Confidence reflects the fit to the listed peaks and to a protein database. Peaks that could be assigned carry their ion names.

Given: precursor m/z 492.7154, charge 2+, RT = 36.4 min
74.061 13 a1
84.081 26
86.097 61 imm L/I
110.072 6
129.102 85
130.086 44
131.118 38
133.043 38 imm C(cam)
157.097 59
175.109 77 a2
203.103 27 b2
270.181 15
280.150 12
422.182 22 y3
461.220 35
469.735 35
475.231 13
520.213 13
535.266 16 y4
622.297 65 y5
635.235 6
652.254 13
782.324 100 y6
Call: TTC[Carbamidomethyl]SLC[Carbamidomethyl]SR
Probability: 99%
Modifications: carbamidomethylation on C3 and carbamidomethylation on C6; Elemental formula: C36H65N13O15S2; Monoisotopic mass: 983.4165 Da; Backbone bonds with an ion: 4 of 7; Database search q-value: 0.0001; From protein: tRNA-cytidine(32) 2-sulfurtransferase (ttcA, Q88MD2); Organism: Pseudomonas putida; Observed mass: 983.416 Da; Residues whose order the peaks leave open: C6-R8

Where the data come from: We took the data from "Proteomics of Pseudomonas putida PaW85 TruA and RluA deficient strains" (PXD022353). Taxonomy: Pseudomonas putida KT2440. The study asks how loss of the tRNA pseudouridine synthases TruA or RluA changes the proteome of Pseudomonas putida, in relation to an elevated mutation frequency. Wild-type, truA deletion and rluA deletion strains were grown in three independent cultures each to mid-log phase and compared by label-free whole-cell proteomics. Experimental condition: strain: PaW85 (KT2440 isogenic); material: whole cells; genotype: truA deletion; medium: M9 glucose + casamino acids; time: mid-log phase. Proteins were subjected to digestion with trypsin. MS/MS acquired on LTQ Orbitrap XL.